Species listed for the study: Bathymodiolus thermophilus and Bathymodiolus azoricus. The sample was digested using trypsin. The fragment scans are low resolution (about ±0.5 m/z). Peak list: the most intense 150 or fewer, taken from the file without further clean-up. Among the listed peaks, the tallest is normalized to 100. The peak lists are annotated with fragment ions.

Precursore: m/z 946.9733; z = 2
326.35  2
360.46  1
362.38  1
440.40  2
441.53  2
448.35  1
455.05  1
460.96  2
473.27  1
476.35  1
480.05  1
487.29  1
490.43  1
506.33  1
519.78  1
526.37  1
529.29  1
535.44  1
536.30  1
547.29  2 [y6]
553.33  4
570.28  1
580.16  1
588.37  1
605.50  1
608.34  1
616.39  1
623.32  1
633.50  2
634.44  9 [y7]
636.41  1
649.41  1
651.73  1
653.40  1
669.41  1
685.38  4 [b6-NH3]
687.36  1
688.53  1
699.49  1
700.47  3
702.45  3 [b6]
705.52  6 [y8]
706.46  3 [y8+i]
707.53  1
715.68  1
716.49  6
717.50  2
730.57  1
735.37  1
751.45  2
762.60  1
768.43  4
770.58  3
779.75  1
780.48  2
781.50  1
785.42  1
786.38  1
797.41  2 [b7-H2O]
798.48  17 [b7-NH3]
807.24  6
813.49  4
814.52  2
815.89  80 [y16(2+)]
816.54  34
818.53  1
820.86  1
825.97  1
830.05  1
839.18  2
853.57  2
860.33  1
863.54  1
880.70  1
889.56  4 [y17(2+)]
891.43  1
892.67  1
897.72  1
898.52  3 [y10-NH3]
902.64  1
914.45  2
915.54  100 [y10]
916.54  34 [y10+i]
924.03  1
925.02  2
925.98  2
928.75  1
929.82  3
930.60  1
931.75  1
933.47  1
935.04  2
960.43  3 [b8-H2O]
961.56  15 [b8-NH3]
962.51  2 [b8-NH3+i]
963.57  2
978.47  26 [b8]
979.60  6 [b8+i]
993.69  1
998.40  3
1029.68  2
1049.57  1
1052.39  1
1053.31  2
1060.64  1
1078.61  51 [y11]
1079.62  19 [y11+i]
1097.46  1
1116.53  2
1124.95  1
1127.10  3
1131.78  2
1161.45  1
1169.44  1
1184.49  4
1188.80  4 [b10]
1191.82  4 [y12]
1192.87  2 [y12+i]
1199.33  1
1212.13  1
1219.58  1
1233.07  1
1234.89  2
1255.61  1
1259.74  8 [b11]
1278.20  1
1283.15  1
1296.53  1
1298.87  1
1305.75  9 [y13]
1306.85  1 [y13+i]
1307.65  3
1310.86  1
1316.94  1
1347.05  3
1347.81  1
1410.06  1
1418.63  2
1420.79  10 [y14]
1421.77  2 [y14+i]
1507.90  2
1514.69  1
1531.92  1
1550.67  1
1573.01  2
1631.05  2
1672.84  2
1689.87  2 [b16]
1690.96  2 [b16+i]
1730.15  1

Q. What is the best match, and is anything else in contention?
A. DFPIDNLYPLASANSAGK (99%)

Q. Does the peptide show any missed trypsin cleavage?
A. No.

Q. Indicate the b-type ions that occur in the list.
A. b6, b8, b10, b11 and b16.

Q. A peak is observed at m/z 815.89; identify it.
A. m/z: 815.89 | Ion: y16(2+) | Description: the last 16 residues (PIDNLYPLASANSAGK), charge 2+

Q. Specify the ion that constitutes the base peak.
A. That's y10 at m/z 915.54, in other words the last 10 residues (PLASANSAGK), charge 1+.